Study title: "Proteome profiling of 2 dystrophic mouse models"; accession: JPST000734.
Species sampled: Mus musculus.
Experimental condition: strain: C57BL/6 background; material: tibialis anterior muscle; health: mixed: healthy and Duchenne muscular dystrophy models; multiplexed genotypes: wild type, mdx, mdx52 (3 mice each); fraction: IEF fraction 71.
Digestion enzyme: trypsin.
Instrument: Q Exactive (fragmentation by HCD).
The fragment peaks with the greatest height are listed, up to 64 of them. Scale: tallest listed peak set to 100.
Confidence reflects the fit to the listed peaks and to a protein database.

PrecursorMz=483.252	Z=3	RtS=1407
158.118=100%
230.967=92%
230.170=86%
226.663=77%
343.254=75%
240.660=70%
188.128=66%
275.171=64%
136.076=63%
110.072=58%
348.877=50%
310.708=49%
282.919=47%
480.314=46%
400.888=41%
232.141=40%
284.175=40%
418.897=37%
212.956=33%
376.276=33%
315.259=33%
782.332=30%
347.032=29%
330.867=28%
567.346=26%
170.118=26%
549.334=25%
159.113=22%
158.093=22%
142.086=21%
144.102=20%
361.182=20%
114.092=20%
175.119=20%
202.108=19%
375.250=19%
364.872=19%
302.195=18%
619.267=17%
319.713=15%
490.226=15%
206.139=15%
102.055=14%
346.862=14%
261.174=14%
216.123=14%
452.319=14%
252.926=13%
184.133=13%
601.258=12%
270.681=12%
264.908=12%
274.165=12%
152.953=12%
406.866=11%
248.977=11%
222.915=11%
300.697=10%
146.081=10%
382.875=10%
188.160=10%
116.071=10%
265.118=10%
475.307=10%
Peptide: [+229.1629]-LHSVYEEEGR 99%
PTMs: a TMT 6/10/11-plex tag on the N-terminus; Formula: C60[13C]4H99N16[15N]O21; Theoretical neutral mass: 1446.7306 Da; Explained intensity: 41%; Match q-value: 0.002; Protein's organism: Mus musculus; Precursor neutral mass: 1446.734 Da; Stretches of unproven order: none
Peaks accounted for: 175.119 y1, 232.141 y2, 361.182 y3, 490.226 y4, 619.267 y5, 782.332 y6, 343.254 b1, 480.314 b2, 240.660 b2²⁺, 567.346 b3, 284.175 b3²⁺, 158.093 y1-NH3, 601.258 y5-H2O, 549.334 b3-H2O, 275.171 b3-H2O²⁺, 315.259 a1, 452.319 a2, 102.055 immonium E, 110.072 immonium H, 136.076 immonium Y, 230.170 cleaved tag